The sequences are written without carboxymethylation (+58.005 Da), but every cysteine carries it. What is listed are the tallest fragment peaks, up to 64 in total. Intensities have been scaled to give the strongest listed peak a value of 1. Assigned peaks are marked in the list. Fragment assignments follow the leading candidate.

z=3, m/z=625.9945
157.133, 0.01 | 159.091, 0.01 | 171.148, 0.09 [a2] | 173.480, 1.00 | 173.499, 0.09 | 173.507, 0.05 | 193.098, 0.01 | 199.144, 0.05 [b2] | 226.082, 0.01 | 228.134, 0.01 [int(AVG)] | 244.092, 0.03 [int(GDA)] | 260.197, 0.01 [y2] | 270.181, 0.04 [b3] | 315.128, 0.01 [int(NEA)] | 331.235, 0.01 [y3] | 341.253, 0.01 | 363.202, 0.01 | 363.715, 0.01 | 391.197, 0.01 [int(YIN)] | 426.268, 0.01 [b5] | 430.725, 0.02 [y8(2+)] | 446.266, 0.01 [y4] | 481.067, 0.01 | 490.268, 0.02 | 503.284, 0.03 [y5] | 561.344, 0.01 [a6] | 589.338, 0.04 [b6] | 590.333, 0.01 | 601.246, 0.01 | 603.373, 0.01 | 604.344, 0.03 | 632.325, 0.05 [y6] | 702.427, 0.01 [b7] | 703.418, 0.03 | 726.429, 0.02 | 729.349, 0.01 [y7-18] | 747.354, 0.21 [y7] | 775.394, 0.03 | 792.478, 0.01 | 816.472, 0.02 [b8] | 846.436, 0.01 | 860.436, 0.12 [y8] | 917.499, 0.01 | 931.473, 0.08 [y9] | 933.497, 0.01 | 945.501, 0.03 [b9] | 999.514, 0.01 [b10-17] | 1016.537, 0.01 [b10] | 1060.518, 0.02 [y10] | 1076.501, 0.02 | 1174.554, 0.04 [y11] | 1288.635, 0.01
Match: VVAVGYINEAIDEGDALK (99%)
Formula: C83H134N20O29 | Precursor mass error: -0.5 ppm | Cleavages seen: 14 of 17 | Residues the ladder does not order: V4-G5, L17-K18

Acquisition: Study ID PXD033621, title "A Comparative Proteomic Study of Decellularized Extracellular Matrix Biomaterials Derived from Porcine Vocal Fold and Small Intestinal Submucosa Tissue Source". Origin (species): Sus scrofa. Experimental condition: material: vocal fold; treatment: native (not decellularized). Digested with trypsin. MS used: Orbitrap Fusion.